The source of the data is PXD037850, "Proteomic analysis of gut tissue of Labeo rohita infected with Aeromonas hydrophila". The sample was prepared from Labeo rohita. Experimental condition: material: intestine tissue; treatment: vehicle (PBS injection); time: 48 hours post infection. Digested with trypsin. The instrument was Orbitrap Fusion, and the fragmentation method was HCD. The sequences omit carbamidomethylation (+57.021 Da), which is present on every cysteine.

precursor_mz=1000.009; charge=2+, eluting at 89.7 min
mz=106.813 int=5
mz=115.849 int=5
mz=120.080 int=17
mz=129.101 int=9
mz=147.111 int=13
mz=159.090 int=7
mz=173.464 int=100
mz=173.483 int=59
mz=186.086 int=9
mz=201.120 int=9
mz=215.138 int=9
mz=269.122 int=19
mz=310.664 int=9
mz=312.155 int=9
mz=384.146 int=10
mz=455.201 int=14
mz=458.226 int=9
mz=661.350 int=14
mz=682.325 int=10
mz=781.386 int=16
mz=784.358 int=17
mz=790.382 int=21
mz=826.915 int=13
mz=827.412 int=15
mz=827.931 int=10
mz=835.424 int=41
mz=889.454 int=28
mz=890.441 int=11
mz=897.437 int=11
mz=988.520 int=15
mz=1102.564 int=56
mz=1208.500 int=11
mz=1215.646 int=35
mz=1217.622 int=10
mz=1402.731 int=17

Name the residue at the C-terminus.
K = lysine.

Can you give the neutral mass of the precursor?
Mass (neutral) 1998.003 Da, computed as (m/z − 1.00728) × 2.

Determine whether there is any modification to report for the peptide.
None.

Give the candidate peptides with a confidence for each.
ITDPGNWINVVENTGELK
Confidence: 99%

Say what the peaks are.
{"1102.564": "y10", "835.424": "y15++", "1215.646": "y11", "889.454": "y8", "790.382": "y7", "269.122": "internal PGN", "784.358": "b7", "827.412": "y15-NH3++ isotope", "988.520": "y9", "455.201": "internal PGNW", "661.350": "y6", "826.915": "y15-NH3++", "147.111": "y1", "897.437": "b8", "384.146": "internal DPGN", "682.325": "internal PGNWIN", "129.101": "y1-H2O", "215.138": "b2", "312.155": "b3-H2O", "159.090": "immonium W"}

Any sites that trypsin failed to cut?
None.

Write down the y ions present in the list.
y1, y6, y7, y8, y9, y10, y11 and y15.

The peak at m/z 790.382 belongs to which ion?
The identity of the m/z 790.382 peak is y7: the last 7 residues (ENTGELK), charge 1+.